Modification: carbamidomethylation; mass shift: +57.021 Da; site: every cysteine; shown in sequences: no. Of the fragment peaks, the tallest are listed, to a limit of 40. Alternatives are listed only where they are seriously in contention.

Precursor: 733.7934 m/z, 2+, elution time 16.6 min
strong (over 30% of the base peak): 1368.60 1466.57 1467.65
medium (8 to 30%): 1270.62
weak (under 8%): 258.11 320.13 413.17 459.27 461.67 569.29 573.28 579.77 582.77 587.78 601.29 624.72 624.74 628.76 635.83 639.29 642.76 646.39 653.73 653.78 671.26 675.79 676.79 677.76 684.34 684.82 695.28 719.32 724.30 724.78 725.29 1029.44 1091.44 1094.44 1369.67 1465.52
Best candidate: IKEES[+79.9663]EDS[+79.9663]LEK - 0.60
Precursor neutral mass: 1465.572 Da
Fragment ions:
- 569.29: b5-H3PO4
- 573.28: y5-H3PO4
- 671.26: y5
- 724.78: p-H2O^2
- 725.29: p-NH3^2
- 1466.57: p

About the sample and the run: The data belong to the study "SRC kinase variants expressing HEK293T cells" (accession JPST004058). The sample was sourced from Homo sapiens. Recorded for this sample: strain: HEK293T; material: cell lysate; extract: TiO2 phosphopeptide enrichment. The peptides come from proteins digested with trypsin.